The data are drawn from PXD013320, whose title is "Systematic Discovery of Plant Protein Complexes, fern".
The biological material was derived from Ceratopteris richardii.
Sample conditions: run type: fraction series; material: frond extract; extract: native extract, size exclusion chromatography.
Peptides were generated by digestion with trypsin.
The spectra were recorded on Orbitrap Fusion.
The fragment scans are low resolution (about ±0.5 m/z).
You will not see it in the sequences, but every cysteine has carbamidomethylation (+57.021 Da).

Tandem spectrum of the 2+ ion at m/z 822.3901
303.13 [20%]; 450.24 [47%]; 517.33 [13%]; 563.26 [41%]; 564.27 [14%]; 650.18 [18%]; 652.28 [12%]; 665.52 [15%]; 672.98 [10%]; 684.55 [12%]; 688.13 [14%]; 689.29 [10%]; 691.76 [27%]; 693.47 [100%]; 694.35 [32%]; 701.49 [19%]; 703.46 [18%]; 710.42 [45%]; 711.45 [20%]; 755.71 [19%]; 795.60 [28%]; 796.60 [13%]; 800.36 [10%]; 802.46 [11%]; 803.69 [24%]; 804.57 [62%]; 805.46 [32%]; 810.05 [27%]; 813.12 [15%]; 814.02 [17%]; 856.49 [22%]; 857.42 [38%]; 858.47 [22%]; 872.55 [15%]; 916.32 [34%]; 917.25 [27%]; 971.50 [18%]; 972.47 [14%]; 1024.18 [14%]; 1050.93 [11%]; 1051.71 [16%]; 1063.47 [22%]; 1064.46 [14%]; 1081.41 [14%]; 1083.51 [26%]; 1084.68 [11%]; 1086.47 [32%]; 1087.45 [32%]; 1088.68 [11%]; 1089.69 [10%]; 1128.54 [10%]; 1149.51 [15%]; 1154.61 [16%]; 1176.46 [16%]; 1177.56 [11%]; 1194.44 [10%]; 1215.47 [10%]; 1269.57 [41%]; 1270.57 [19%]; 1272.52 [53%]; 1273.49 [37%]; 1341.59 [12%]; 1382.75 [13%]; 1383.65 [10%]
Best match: EEIGEDNFFLFGAR
Posterior probability: 0.99
PTMs: none
Chemical formula: C75H106N18O24
Calculated monoisotopic mass: 1642.7627 Da
Mass error: +1.8 ppm
Matched intensity: 44%
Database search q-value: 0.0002
Organism: Ceratopteris richardii
Precursor neutral mass: 1642.766 Da
Residues whose order the peaks leave open: G12-R14
Fragment ions: {"y3": 303.13, "y4": 450.24, "y5": 563.26, "y6": 710.42, "y7": 857.42, "y8": 971.50, "y9": 1086.47, "y10": 1215.47, "y11": 1272.52, "y12++": 693.47, "b9": 1081.41, "b10": 1194.44, "b11": 1341.59, "b8-H2O": 916.32, "b9-H2O": 1063.47, "b10-H2O": 1176.46, "y5 M+1": 564.27, "y6 M+1": 711.45, "y7 M+1": 858.47, "b9-H2O M+1": 1064.46, "b10-H2O M+1": 1177.56, "y11 M+1": 1273.49}